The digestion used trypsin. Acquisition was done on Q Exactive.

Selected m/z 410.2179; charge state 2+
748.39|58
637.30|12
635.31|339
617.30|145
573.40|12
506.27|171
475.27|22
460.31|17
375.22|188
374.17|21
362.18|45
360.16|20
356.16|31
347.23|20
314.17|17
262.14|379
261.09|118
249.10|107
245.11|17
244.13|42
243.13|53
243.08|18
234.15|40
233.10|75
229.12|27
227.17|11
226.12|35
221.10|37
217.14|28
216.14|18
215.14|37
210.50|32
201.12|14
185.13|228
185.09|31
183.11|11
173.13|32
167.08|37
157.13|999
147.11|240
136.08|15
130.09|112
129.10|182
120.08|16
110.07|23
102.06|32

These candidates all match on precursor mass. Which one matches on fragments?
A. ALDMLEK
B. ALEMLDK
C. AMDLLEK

Option B, ALEMLDK. Matched fragment ions of the b and y series: 4 for A, 8 for B and 2 for C.

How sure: 0.99
Ion assignments: y1 at 147.11, y2 at 262.14, y3 at 375.22, y4 at 506.27, y5 at 635.31, y6 at 748.39, b2 at 185.13, b3 at 314.17, y1-H2O at 129.10, y1-NH3 at 130.09, y2-H2O at 244.13, y2-NH3 at 245.11, y5-H2O at 617.30, a2 at 157.13, LD-CO internal at 201.12, LE-CO internal at 215.14, LD internal at 229.12, EM-CO internal at 233.10, EM-H2O internal at 243.08, LE internal at 243.13, EM internal at 261.09, LEM-H2O internal at 356.16, MLD internal at 360.16, LEM internal at 374.17, imm. E at 102.06